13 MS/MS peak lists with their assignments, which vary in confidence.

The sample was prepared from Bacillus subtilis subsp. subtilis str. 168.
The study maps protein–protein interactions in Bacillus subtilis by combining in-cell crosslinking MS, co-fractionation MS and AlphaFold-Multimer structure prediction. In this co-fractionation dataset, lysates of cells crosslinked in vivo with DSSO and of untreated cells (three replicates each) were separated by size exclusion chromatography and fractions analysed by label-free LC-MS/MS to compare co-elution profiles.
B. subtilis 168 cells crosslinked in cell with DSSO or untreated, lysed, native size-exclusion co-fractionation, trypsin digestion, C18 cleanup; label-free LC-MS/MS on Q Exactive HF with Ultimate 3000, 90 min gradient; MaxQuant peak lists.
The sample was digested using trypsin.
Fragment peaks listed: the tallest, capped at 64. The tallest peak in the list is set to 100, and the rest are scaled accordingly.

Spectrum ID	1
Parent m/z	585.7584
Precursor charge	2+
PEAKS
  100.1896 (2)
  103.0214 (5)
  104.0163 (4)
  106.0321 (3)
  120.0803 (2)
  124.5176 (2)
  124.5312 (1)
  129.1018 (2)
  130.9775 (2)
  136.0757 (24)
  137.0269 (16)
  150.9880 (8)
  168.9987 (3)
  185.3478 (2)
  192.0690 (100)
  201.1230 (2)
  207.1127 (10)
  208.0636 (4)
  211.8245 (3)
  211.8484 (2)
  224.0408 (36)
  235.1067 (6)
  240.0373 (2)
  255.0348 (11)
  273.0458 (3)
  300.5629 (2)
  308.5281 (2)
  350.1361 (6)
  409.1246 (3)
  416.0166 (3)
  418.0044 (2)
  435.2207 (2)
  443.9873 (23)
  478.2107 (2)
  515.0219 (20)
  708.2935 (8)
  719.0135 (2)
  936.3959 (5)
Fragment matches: 136.0757 imm(Y) | 207.1127 a2 | 235.1067 b2 | 350.1361 b3 | 478.2107 y3 | 708.2935 y5 | 936.3959 y7
Candidate: YADITEC[+71.0371]ER (0.90)

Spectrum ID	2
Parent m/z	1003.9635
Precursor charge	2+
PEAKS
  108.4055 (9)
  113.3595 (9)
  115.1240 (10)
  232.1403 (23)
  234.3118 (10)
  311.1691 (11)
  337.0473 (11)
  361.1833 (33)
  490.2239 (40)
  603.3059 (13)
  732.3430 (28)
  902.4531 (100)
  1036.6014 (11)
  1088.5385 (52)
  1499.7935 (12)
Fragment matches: 232.1403 y2 | 361.1833 y3 | 490.2239 y4 | 603.3059 y5 | 732.3430 y6 | 902.4531 y8 | 1088.5385 y9
Candidate: IDLGPM[Oxidation]M[Oxidation]EWGLEIEEGR (0.90)
Molecular formula: C86H135N21O30S2; Precursor mass error: -0.0 ppm

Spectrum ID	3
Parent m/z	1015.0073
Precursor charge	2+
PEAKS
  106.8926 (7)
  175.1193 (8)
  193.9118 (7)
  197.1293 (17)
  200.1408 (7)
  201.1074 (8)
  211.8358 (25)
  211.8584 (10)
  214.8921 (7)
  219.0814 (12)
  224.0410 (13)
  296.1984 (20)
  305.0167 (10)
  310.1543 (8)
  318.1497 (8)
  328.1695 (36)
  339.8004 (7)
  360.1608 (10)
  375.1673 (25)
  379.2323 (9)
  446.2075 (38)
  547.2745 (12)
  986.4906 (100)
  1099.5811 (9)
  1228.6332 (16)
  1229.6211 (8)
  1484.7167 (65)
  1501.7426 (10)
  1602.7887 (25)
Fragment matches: 175.1193 y1 | 197.1293 PV internal | 201.1074 a2 | 296.1984 PVV internal | 310.1543 b3-H2O | 328.1695 b3 | 986.4906 y10 | 1099.5811 y11 | 1228.6332 y12 | 1484.7167 y14-NH3 | 1501.7426 y14 | 1602.7887 y15
Candidate: MPVVTC[+71.0371]VEIPGGIDGESVR (0.90)

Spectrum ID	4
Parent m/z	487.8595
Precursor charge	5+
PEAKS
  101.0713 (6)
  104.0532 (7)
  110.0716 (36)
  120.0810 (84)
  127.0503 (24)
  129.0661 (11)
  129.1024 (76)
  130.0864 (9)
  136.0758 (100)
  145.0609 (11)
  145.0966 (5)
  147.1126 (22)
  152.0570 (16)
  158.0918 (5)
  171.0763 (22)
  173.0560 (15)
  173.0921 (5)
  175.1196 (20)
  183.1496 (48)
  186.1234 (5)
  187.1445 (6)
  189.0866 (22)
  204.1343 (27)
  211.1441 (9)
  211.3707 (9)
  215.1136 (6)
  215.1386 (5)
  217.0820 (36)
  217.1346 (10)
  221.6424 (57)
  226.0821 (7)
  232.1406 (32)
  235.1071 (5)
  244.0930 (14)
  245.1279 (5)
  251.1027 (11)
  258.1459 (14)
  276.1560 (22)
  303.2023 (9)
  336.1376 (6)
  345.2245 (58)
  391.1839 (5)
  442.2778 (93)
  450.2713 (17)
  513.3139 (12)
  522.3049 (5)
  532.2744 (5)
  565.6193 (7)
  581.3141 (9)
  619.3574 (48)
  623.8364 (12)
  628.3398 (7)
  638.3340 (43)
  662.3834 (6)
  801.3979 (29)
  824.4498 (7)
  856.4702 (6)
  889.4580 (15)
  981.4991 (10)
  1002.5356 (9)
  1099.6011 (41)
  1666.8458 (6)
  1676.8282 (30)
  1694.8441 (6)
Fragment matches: 110.0716 imm(H) | 136.0758 imm(Y) | 158.0918 y1-NH3 | 175.1196 y1 | 215.1136 y2-NH3 | 221.6424 y4 2+ | 232.1406 y2 | 345.2245 y3 | 442.2778 y4 | 513.3139 y5 | 565.6193 b16 3+ | 628.3398 y6 | 662.3834 b6 | 824.4498 y8-H2O | 856.4702 b8 | 1666.8458 a16 | 1676.8282 b16-H2O | 1694.8441 b16
Candidate: KYTAVVHGLISHDDGTIDAPIGR (0.90)
Molecular formula: C107H171N31O34; Precursor mass error: +0.3 ppm

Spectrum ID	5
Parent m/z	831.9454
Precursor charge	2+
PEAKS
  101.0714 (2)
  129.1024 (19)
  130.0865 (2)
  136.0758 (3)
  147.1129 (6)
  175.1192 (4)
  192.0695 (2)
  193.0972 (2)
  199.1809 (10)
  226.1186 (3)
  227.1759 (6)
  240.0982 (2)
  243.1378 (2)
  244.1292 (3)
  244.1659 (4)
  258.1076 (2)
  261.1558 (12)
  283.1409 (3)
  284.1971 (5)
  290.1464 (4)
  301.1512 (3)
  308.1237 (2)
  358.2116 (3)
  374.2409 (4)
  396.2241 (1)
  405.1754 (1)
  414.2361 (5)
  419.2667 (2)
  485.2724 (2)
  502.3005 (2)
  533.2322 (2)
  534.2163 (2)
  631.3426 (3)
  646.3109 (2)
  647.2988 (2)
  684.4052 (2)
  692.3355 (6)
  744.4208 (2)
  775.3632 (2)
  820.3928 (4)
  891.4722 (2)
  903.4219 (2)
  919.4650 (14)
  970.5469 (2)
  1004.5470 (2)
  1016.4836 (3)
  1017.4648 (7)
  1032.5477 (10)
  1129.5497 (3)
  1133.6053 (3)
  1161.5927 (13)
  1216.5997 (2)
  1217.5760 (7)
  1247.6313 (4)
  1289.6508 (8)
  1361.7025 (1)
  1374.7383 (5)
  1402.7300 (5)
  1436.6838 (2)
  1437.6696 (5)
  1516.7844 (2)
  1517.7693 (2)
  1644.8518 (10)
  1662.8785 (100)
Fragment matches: 101.0714 imm(Q) | 129.1024 y1-H2O | 130.0865 y1-NH3 | 136.0758 imm(Y) | 147.1129 y1 | 244.1292 y2-NH3 | 261.1558 y2 | 374.2409 y3 | 485.2724 y4-NH3 | 502.3005 y4 | 631.3426 y5 | 692.3355 b6 | 744.4208 y6 | 820.3928 b7 | 891.4722 a8 | 919.4650 b8 | 1004.5470 a9 | 1032.5477 b9 | 1161.5927 b10 | 1289.6508 b11 | 1374.7383 a12 | 1402.7300 b12 | 1516.7844 b13 | 1662.8785 prec
Candidate: RSGLYDQVIEQLNK (0.99)
Molecular formula: C72H119N21O24; Precursor mass error: +1.5 ppm

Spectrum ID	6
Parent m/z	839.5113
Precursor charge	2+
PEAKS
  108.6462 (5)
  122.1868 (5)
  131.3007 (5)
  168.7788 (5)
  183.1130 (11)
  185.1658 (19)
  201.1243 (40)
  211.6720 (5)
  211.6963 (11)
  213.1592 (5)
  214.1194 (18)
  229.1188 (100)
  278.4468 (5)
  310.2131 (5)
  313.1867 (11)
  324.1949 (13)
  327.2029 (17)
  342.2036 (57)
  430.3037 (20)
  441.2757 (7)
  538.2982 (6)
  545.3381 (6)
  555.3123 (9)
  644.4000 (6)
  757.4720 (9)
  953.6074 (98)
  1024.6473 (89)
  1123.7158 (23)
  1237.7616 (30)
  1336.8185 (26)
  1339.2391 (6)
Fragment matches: 185.1658 VI-CO internal | 201.1243 a2 | 213.1592 VI internal | 214.1194 VN internal | 229.1188 b2 | 310.2131 PVI internal | 313.1867 VNV internal | 324.1949 b3-H2O | 327.2029 IVN internal | 342.2036 b3 | 430.3037 y4 | 441.2757 b4 | 545.3381 y5 | 555.3123 b5 | 644.4000 y6 | 757.4720 y7 | 953.6074 y9 | 1024.6473 y10 | 1123.7158 y11 | 1237.7616 y12 | 1336.8185 y13
Candidate: EVIVNVAPVIVDGILK (0.99)
Molecular formula: C78H136N18O22; Precursor mass error: +0.2 ppm

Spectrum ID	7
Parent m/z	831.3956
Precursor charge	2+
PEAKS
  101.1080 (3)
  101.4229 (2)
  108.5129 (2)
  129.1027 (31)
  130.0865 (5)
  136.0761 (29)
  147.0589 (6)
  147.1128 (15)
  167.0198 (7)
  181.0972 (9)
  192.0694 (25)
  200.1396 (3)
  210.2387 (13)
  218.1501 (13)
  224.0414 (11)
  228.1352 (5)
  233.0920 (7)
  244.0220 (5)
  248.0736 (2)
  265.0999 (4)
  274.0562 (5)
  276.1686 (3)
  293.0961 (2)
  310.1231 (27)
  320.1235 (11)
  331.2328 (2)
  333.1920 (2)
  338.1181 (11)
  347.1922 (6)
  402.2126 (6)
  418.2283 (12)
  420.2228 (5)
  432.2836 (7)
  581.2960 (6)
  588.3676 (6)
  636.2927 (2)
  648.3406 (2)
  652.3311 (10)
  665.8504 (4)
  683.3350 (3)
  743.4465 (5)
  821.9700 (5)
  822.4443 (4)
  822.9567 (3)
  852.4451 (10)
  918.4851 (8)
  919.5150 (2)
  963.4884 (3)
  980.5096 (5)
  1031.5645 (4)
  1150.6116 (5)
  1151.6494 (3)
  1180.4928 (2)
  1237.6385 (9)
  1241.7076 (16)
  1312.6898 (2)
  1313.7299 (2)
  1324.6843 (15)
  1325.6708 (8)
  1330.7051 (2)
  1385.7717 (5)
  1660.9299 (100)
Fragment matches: 101.1080 imm(K) | 129.1027 y1-H2O | 130.0865 y1-NH3 | 136.0761 imm(Y) | 147.1128 y1 | 310.1231 a2 | 338.1181 b2 | 347.1922 y3 | 418.2283 y4 | 581.2960 y5 | 652.3311 y6 | 852.4451 y8 | 963.4884 y9-NH3 | 980.5096 y9 | 1150.6116 y11 | 1237.6385 y12 | 1324.6843 y13
Candidate: YC[+71.0371]SSGLQSIAYAAEK (0.85)

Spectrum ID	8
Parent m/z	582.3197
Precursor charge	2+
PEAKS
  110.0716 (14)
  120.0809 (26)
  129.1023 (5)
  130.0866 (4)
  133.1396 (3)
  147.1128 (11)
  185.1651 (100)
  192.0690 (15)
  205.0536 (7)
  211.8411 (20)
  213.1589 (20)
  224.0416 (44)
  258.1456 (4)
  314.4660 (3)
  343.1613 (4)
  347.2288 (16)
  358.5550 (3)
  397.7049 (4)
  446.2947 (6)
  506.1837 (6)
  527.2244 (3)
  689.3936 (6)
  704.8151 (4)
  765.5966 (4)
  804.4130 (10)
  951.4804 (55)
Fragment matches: 120.0809 imm(F) | 129.1023 y1-H2O | 130.0866 y1-NH3 | 147.1128 y1 | 185.1651 a2 | 213.1589 b2 | 343.1613 NEV internal | 347.2288 y3 | 446.2947 y4 | 689.3936 y6 | 804.4130 y7 | 951.4804 y8
Candidate: VIFDNEVSLK (0.99)
Molecular formula: C53H86N12O17; Precursor mass error: +1.3 ppm

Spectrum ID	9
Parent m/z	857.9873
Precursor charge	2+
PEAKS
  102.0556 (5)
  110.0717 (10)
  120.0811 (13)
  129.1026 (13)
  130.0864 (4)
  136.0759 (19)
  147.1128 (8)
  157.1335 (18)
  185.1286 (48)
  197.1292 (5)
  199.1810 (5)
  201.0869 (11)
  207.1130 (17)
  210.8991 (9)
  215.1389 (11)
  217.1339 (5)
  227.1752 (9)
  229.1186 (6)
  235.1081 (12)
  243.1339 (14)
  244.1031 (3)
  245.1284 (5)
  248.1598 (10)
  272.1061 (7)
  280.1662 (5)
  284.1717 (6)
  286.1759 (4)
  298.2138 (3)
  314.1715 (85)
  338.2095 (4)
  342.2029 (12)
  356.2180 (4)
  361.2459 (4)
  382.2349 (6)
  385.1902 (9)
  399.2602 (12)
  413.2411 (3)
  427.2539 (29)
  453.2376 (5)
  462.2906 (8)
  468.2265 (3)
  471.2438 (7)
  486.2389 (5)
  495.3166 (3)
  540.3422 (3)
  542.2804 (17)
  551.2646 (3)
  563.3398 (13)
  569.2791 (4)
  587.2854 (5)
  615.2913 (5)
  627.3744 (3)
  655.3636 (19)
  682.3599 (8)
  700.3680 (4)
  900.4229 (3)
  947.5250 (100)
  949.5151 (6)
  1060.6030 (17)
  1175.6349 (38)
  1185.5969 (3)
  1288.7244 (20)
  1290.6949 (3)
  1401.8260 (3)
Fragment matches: 102.0556 imm(E) | 129.1026 y1-H2O | 130.0864 y1-NH3 | 147.1128 y1 | 157.1335 a2 | 185.1286 b2 | 197.1292 IT-H2O internal | 199.1810 LL-CO internal | 201.0869 AE internal | 215.1389 IT internal | 227.1752 LL internal | 229.1186 LD internal | 243.1339 EL internal | 248.1598 y2 | 272.1061 PC[+71.0371] internal | 286.1759 a3 | 314.1715 b3 | 338.2095 ELL-H2O internal | 342.2029 LLD internal | 356.2180 ELL internal | 361.2459 y3 | 385.1902 IPC[+71.0371] internal | 399.2602 a4 | 427.2539 b4 | 462.2906 y4 | 471.2438 ELLD internal | 486.2389 PC[+71.0371]IT internal | 540.3422 b5 | 563.3398 y5 | 587.2854 PC[+71.0371]ITT internal | 627.3744 a6 | 655.3636 b6 | 700.3680 PC[+71.0371]ITTI internal | 947.5250 y8 | 1060.6030 y9 | 1175.6349 y10 | 1288.7244 y11 | 1401.8260 y12
Candidate: LAELLDIPC[+71.0371]ITTITK (0.90)

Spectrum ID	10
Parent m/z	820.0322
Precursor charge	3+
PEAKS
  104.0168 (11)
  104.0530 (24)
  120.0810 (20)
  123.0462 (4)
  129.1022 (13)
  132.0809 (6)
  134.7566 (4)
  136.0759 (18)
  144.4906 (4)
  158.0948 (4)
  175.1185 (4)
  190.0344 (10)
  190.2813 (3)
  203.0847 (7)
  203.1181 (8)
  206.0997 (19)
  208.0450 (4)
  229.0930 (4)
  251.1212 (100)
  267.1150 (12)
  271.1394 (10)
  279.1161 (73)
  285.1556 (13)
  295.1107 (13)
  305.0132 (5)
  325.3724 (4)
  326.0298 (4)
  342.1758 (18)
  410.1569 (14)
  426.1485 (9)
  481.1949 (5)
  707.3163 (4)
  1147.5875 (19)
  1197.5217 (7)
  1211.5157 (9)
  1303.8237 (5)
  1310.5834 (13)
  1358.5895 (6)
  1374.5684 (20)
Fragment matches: 104.0530 imm(M) | 120.0810 imm(F) | 136.0759 imm(Y) | 158.0948 y1-NH3 | 175.1185 y1 | 203.0847 MA internal | 251.1212 a2 | 271.1394 GVN internal | 279.1161 b2 | 285.1556 VNA internal | 342.1758 GVNA internal | 410.1569 b3 | 481.1949 b4 | 1211.5157 y11 | 1374.5684 y12
Candidate: MFMAYGVNAVYGTDKSESAM[Oxidation]NR (0.50) / M[Oxidation]FMAYGVNAVYGTDKSESAMNR (0.25) / MFM[Oxidation]AYGVNAVYGTDKSESAMNR (0.15)

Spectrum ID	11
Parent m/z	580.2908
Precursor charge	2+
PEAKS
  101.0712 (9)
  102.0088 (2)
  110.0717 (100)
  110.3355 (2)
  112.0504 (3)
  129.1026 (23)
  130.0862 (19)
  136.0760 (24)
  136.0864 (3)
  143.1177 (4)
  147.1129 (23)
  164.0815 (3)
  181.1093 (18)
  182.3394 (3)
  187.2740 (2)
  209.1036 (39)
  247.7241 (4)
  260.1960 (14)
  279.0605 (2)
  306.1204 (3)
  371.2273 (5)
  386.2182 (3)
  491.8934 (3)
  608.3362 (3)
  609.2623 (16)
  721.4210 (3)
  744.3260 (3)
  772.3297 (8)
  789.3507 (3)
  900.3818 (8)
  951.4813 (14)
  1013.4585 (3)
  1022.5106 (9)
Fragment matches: 101.0712 imm(Q) | 110.0717 imm(H) | 129.1026 y1-H2O | 130.0862 y1-NH3 | 136.0760 imm(Y) | 147.1129 y1 | 181.1093 a2 | 209.1036 b2 | 260.1960 y2 | 306.1204 b3-H2O | 371.2273 y3-NH3 | 608.3362 y5 | 609.2623 b6 | 721.4210 y6 | 744.3260 a7 | 772.3297 b7 | 900.3818 b8 | 951.4813 y8 | 1013.4585 b9 | 1022.5106 y9
Candidate: HADDLGYQLK (0.99)
Molecular formula: C51H78N14O17; Precursor mass error: +0.1 ppm

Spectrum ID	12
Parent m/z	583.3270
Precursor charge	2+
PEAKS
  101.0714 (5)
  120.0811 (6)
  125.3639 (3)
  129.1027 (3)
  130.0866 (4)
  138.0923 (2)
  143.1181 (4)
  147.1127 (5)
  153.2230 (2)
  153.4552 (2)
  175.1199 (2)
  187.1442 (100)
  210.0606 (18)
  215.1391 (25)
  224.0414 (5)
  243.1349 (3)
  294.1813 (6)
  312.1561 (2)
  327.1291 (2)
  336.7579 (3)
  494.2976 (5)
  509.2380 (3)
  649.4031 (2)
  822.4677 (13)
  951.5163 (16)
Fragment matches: 120.0811 imm(F) | 129.1027 y1-H2O | 130.0866 y1-NH3 | 147.1127 y1 | 187.1442 a2 | 215.1391 b2 | 243.1349 LE internal | 294.1813 y2 | 494.2976 y4 | 822.4677 y8 | 951.5163 y9
Candidate: TLEGSALSIFK (0.99)
Molecular formula: C53H88N12O17; Precursor mass error: +0.3 ppm

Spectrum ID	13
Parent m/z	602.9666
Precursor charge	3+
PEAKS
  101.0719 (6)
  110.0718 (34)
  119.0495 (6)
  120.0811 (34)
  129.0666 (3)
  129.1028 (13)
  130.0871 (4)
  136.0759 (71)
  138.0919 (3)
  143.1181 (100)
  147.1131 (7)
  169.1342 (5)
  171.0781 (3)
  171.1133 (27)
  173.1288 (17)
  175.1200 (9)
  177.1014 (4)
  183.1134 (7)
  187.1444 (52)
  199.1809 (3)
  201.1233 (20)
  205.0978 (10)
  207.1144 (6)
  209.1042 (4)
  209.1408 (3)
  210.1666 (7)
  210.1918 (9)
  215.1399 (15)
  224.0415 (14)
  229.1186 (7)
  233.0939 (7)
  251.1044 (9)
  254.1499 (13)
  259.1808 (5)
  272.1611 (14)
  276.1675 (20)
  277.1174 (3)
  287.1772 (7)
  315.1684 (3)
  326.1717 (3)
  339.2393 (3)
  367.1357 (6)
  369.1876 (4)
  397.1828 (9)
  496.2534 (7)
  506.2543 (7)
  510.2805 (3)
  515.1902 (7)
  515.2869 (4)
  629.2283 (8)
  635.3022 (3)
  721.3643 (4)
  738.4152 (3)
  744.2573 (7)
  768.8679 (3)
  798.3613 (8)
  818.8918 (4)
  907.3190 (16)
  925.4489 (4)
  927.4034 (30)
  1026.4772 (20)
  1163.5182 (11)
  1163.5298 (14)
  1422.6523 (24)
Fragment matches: 110.0718 imm(H) | 136.0759 imm(Y) | 143.1181 a2 | 171.1133 b2 | 173.1288 IS-CO internal | 175.1200 y1 | 183.1134 IS-H2O internal | 187.1444 IT-CO internal | 201.1233 IS internal | 209.1042 AH internal | 215.1399 IT internal | 229.1186 VE internal | 254.1499 b3-H2O | 272.1611 b3 | 276.1675 y2 | 397.1828 STAH internal | 506.2543 y4 | 635.3022 y5 | 798.3613 y6 | 818.8918 y14 2+ | 927.4034 y7 | 1026.4772 y8 | 1163.5298 y9 | 1422.6523 y12
Candidate: GITISTAHVEYETETR (0.99)
Molecular formula: C77H123N21O29; Precursor mass error: -0.9 ppm